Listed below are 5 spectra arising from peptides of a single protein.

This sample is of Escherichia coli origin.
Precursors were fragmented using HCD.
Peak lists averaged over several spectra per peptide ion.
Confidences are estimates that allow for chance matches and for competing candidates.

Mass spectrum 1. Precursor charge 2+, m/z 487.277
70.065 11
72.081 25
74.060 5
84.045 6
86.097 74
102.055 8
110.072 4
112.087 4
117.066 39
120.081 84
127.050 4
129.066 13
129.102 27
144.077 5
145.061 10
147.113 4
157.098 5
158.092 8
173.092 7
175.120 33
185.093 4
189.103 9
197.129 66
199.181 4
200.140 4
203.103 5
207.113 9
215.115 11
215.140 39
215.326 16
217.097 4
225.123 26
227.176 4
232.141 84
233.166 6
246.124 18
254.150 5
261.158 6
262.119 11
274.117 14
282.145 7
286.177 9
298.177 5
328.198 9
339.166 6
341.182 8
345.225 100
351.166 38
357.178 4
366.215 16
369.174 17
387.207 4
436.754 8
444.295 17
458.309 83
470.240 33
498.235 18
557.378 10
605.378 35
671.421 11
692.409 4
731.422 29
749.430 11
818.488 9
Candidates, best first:
  E(-18.01)IGSFLLGR | high
Fragment assignments:
* 84.05 = a1
* 86.10 = immonium L/I
* 112.09 = immonium R-17
* 117.07 = int GS-28
* 120.08 = immonium F
* 127.05 = int GS-18
* 145.06 = int GS
* 158.09 = y1-17
* 175.12 = y1
* 197.13 = a2
* 199.18 = int LL-28
* 207.11 = b2-18
* 215.12 = y2-17
* 225.12 = b2
* 227.18 = int LL
* 232.14 = y2
* 233.17 = int FL-28
* 254.15 = a3
* 261.16 = int FL
* 282.15 = b3
* 328.20 = y3-17
* 341.18 = a4
* 345.23 = y3
* 351.17 = b4-18
* 366.22 = y7-18^2
* 369.17 = b4
* 458.31 = y4
* 498.24 = b5-18
* 605.38 = y5
* 692.41 = y6
* 731.42 = y7-18
* 749.43 = y7

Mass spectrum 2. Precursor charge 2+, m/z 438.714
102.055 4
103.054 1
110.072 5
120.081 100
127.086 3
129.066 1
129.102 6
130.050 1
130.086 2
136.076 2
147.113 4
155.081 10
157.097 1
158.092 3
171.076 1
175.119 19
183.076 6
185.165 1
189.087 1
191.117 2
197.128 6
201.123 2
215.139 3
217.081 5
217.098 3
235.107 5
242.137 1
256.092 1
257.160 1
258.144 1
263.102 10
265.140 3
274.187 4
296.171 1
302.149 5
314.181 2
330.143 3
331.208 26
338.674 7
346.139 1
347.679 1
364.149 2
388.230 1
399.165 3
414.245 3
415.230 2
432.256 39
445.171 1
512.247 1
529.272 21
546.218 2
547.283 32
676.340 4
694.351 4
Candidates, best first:
  E(-18.01)AFDTGVR | high
Fragment assignments:
* 120.08 = immonium F
* 129.10 = int GV-28
* 155.08 = a2
* 157.10 = int GV
* 158.09 = y1-17
* 175.12 = y1
* 183.08 = b2
* 189.09 = int DT-28
* 217.08 = int DT
* 235.11 = int FD-28
* 257.16 = y2-17
* 258.14 = int TGV
* 263.10 = int FD
* 265.14 = y5-18^2
* 274.19 = y2
* 302.15 = a3
* 314.18 = y3-17
* 330.14 = b3
* 331.21 = y3
* 338.67 = y6-18^2
* 346.14 = int FDT-18
* 347.68 = y6^2
* 364.15 = int FDT
* 414.25 = y4-18
* 415.23 = y4-17
* 432.26 = y4
* 445.17 = b4
* 529.27 = y5-18
* 546.22 = b5
* 547.28 = y5
* 676.34 = y6-18
* 694.35 = y6

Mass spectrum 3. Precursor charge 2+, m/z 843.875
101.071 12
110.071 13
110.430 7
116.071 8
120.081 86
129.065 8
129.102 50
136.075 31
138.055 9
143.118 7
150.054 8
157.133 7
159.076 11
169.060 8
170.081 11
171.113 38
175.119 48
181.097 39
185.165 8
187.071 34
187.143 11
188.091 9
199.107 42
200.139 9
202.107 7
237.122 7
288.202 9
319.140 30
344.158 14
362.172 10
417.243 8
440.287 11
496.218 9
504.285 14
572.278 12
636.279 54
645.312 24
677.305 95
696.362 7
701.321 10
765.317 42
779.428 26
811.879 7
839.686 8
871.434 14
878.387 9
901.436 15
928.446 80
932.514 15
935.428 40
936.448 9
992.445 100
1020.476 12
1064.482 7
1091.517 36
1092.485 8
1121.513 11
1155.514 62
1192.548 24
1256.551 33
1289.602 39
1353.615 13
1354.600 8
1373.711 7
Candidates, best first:
  EGFPTYGGLEGGAM(+15.99)ER | high
Fragment assignments:
* 101.07 = int GA-28
* 120.08 = immonium F
* 129.07 = int GA
* 136.08 = immonium Y
* 143.12 = int GL-28
* 159.08 = a2
* 169.06 = b2-18
* 171.11 = int GL
* 175.12 = y1
* 181.10 = int PT-18
* 187.07 = b2
* 199.11 = int PT
* 344.16 = int PTY-18
* 362.17 = int PTY
* 572.28 = y6-64
* 636.28 = y6
* 645.31 = y13-64^2
* 677.31 = y13^2
* 701.32 = y7-64
* 765.32 = y7
* 811.88 = p-64^2
* 871.43 = y9-64
* 878.39 = y8
* 928.45 = y10-64
* 935.43 = y9
* 992.45 = y10
* 1091.52 = y11-64
* 1155.51 = y11
* 1192.55 = y12-64
* 1256.55 = y12
* 1289.60 = y13-64
* 1353.62 = y13
* 1354.60 = y13 isotope

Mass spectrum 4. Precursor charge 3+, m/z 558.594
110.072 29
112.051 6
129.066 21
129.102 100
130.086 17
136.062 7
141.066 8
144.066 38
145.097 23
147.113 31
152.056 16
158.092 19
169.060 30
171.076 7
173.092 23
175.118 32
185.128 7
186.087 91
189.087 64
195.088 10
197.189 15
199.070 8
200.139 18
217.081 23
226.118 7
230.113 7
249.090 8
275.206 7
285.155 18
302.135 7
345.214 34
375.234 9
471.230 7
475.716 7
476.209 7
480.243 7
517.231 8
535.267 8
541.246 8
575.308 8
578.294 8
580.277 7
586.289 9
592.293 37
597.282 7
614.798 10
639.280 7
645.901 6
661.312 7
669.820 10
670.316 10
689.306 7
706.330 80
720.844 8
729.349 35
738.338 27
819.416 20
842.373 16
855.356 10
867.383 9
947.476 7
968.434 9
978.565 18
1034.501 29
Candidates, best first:
  DTTQGHSQINGC(+57.02)TVR | high
Fragment assignments:
* 110.07 = immonium H
* 158.09 = y1-17
* 175.12 = y1
* 186.09 = int QG
* 189.09 = a2
* 195.09 = int GH
* 199.07 = b2-18
* 217.08 = b2
* 230.11 = int TQ
* 285.16 = int ING
* 375.23 = y3
* 475.72 = b9-18^2
* 476.21 = b9-17^2
* 535.27 = y4
* 586.29 = y10^2
* 592.29 = y5
* 614.80 = y11^2
* 669.82 = y12-18^2
* 670.32 = y12-17^2
* 689.31 = y6-17
* 706.33 = y6
* 720.84 = y13-17^2
* 729.35 = y13^2
* 819.42 = y7
* 855.36 = b8
* 947.48 = y8
* 968.43 = b9
* 1034.50 = y9

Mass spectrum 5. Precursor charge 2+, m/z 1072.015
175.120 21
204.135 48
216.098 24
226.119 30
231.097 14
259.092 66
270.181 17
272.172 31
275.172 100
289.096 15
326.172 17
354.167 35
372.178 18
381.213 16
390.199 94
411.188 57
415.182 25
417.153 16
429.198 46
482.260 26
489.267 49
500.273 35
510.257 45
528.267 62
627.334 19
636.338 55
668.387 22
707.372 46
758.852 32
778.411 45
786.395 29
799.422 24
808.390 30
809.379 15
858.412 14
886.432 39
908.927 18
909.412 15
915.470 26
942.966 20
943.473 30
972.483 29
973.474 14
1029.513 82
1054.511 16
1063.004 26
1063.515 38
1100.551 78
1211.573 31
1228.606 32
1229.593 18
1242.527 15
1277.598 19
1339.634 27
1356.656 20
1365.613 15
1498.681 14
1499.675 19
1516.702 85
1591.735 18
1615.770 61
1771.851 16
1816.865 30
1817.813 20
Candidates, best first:
  EEIGVVC(+57.02)QQAGGHAAFVDAGK | high
Fragment assignments:
* 204.14 = y2
* 231.10 = a2
* 259.09 = b2
* 270.18 = int IGV
* 275.17 = y3
* 289.10 = int C(+57.02)Q
* 354.17 = b3-18
* 372.18 = b3
* 390.20 = y4
* 411.19 = b4-18
* 417.15 = int C(+57.02)QQ
* 429.20 = b4
* 489.27 = y5
* 500.27 = a5
* 510.26 = b5-18
* 528.27 = b5
* 627.33 = b6
* 636.34 = y6
* 707.37 = y7
* 758.85 = y15^2
* 778.41 = y8
* 808.39 = y16^2
* 886.43 = y18^2
* 915.47 = y9
* 942.97 = y19^2
* 943.47 = y19^2 isotope
* 972.48 = y10
* 973.47 = y10 isotope
* 1029.51 = y11
* 1063.00 = p-18^2
* 1063.52 = p-17^2
* 1100.55 = y12
* 1339.63 = y14-17
* 1356.66 = y14
* 1365.61 = b13
* 1498.68 = y15-18
* 1499.68 = y15-17
* 1516.70 = y15
* 1615.77 = y16
* 1771.85 = y18

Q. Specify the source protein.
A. Tryptophanase (tnaA, P0A853).

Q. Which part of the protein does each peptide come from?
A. DTTQGHSQINGCTVR (137-151), EAFDTGVR (157-164), EGFPTYGGLEGGAMER (302-317), EEIGVVCQQAGGHAAFVDAGK (346-366), EIGSFLLGR (395-403).

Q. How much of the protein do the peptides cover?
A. Coverage 15% (69/471 residues).